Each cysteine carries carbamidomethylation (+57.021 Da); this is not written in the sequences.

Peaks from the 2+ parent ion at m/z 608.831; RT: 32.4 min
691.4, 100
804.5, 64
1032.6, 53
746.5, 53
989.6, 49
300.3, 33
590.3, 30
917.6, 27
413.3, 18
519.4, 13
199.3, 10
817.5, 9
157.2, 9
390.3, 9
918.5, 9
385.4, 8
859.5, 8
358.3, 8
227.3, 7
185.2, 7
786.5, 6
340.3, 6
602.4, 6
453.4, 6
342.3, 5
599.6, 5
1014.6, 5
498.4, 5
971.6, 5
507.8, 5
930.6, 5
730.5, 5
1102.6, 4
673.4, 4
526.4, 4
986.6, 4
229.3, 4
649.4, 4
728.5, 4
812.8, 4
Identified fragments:
- a2, 157.2
- b2, 185.2
- y2-NH3, 229.3
- b3, 300.3
- a4, 385.4
- y4, 390.3
- b4, 413.3
- a5, 498.4
- y5, 519.4
- b5, 526.4
- y6, 590.3
- y7-H2O, 673.4
- y7, 691.4
- y8-H2O, 786.5
- y8, 804.5
- y9, 917.6
- y9 M+1, 918.5
- b10, 971.6
- y10, 1032.6
Match: ALDLLTAESGAR (prob. 0.99)
Formula: C51H89N15O19
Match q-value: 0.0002
Order taken from the database: A1-L2, S9-G10, A11-R12

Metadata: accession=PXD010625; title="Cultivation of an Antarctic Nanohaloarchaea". Conditions of this sample: run type: fraction series; organism: Candidatus Nanohaloarchaeum antarcticus with Halorubrum lacusprofundi (enrichment co-culture); material: cells (whole cell protein extract); extract: SDS-PAGE gel slice, in-gel trypsin digest; fraction: gel slice 52-95 kDa. Peptides were produced with trypsin as the protease. Instrument used: Orbitrap Fusion Lumos. Fragment m/z values are accurate only to about 0.5.